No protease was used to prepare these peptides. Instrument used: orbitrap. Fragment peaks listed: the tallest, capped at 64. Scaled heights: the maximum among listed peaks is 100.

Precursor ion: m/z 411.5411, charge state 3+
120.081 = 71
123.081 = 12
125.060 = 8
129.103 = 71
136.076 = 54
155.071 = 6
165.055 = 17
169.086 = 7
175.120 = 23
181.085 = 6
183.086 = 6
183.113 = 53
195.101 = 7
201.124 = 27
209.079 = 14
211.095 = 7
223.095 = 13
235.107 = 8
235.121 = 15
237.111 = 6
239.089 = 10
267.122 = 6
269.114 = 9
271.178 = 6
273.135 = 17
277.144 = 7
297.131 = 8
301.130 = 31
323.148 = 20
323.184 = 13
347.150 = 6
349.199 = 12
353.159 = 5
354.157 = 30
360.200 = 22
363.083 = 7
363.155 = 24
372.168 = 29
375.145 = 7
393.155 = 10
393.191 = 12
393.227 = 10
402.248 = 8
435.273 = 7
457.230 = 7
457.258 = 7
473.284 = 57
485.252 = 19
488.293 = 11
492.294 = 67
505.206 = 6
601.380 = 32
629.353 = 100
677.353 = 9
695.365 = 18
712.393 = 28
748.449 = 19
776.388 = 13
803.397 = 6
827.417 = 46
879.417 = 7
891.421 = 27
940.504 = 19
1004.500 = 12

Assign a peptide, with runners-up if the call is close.
EVLDM(ox)HGFLR (0.99)

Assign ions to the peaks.
  175.12 y1
  435.27 y3
  492.29 y4
  629.35 y5
  776.39 y6
  891.42 y7
  1004.50 y8
  457.23 b4
  271.18 y2-NH3
  712.39 y6-CH4SO
  827.42 y7-CH4SO
  940.50 y8-CH4SO
  201.12 a2
  120.08 F immonium

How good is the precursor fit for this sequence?
theoretical_mz=411.5413; error=-0.4 ppm.

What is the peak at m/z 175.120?
What appears at m/z 175.120 is y1, namely the last residue (R), charge 1+.

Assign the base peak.
The signal at m/z 629.353 is annotated y5: the last 5 residues (HGFLR), charge 1+.